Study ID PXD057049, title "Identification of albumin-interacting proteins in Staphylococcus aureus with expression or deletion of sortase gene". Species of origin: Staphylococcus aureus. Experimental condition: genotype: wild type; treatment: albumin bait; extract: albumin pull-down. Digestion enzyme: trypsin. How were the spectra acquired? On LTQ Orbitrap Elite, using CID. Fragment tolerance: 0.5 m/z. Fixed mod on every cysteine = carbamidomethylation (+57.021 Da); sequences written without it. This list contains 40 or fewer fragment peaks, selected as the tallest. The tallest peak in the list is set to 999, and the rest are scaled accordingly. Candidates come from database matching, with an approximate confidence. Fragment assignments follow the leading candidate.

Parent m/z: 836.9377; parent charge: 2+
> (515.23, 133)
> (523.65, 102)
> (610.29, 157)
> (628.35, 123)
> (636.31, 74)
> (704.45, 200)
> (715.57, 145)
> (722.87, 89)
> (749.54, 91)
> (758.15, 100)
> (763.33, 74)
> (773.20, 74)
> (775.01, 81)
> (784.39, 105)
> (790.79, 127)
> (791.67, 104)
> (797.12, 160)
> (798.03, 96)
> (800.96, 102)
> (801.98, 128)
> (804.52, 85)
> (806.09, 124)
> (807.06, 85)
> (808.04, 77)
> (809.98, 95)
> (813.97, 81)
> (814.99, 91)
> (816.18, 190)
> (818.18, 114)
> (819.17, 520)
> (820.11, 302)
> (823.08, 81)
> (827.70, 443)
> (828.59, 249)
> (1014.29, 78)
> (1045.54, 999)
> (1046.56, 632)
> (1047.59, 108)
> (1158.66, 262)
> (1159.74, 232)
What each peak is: y5 (704.45) | y8 (1045.54) | y9 (1158.66) | y10^2 (636.31) | y12^2 (758.15) | b5 (515.23) | b6 (628.35) | b6-H2O (610.29) | prec-H2O^2 (827.70) | y8 13C (1046.56) | y9 13C (1159.74)
Peptide candidates:
#1 GTQDILPEDSKKWR, confident, 99%
Chemical formula: C73H117N21O24
Precursor error: +1.7 ppm
Share of listed intensity explained: 47%
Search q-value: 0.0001
Order not shown by the fragments: G1-T2, Q3-D4, P7-D9, S10-R14